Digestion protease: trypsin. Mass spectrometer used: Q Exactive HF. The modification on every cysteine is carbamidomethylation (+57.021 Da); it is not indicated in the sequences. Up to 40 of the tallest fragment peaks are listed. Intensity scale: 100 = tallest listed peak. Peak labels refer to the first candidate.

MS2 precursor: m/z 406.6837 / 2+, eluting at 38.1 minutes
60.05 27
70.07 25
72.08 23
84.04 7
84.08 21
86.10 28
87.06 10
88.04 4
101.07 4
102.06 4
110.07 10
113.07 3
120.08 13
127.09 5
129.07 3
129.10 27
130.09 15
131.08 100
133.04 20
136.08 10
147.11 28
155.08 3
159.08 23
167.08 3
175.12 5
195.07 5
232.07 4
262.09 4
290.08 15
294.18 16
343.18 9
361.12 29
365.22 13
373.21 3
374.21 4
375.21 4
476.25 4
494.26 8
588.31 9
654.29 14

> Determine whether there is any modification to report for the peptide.
None to report.

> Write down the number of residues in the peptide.
A total of 7 residues.

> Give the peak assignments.
147.11: y1 +K
294.18: y2 +F
365.22: y3 +A
494.26: y4 +E
654.29: y5 +C
159.08: b2 +SA
129.10: y1-H2O
130.09: y1-NH3
476.25: y4-H2O
60.05: a1
131.08: a2
232.07: int(AC)
262.09: int(CE-CO)
290.08: int(CE)
361.12: int(ACE)
84.04: E-H2O immonium
84.08: K-NH3 immonium
102.06: E immonium
120.08: F immonium
133.04: C(cam) immonium

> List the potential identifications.
SACEAFK (prob. 0.99)